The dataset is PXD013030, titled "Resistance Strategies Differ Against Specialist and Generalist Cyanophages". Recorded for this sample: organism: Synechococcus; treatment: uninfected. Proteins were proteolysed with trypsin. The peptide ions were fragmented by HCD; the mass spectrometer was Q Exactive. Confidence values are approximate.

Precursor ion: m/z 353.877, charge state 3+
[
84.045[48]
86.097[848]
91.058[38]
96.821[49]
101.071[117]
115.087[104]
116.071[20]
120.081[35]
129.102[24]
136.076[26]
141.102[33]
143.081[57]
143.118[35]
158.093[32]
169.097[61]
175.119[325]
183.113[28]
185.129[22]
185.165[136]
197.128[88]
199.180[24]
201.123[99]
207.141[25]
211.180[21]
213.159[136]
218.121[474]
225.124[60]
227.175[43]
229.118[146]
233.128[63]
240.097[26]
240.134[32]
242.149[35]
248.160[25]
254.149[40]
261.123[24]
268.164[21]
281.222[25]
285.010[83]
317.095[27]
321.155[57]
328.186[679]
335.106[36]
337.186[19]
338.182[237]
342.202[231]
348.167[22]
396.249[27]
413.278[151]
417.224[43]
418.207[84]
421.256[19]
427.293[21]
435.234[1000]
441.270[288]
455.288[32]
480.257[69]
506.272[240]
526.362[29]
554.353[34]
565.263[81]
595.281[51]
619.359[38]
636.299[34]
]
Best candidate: VIDLLAPYR
Estimated confidence: 0.99
Calculated mass: 1058.6124 Da | Share of listed intensity explained: 80% | Bond coverage: 7 of 8 | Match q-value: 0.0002 | Measured neutral mass: 1058.609 Da
Peaks accounted for:
ion	m/z
y3	435.234
immonium L/I	86.097
b3	328.186
y3 2+	218.121
y1	175.119
b4	441.270
y4	506.272
y2	338.182
int IDL	342.202
a4	413.278
int ID	229.118
a2	185.165
b2	213.159
int ID-CO	201.123
y3-NH3	418.207
int PY-CO	233.128
int AP	169.097
y2-NH3	321.155
y3-H2O	417.224
int LL	227.175
y5	619.359
b5	554.353
int AP-CO	141.102
y1-NH3	158.093
int IDLL	455.288
a5	526.362
immonium Y	136.076
int PY	261.123
int LL-CO	199.180
int LA	185.129